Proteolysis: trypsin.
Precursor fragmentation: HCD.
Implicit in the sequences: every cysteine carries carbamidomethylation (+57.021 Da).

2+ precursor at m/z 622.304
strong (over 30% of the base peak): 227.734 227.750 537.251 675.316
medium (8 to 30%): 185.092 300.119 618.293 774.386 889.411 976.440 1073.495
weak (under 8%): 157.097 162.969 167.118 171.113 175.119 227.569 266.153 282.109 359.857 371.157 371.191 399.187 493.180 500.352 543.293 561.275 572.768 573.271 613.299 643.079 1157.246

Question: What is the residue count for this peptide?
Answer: It has 14 residues.

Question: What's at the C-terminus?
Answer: Arginine (R).

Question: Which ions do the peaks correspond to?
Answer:
* 175.119 = y1 +R
* 561.275 = y6
* 618.293 = y7 +G
* 675.316 = y8 +G
* 774.386 = y9 +V
* 889.411 = y10 +D
* 976.440 = y11 +S
* 1073.495 = y12 +P
* 537.251 = y12 2+
* 572.768 = y13 2+ +A
* 171.113 = b2 +VA
* 613.299 = precursor-H2O 2+
* 157.097 = int. VG
* 185.092 = int. PS
* 282.109 = int. PSD-H2O
* 300.119 = int. PSD
* 371.157 = int. APSD
* 399.187 = int. PSDV
* 573.271 = y13 2+ 13C

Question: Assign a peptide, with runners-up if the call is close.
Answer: VAPSDVGGGGGTNR
Confidence: almost certain, 99%

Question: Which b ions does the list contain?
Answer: b2.

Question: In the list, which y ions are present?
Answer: y1, y6, y7, y8, y9, y10, y11, y12 and y13.

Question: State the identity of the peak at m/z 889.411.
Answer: The ion y10 accounts for m/z 889.411: the last 10 residues (DVGGGGGTNR), charge 1+.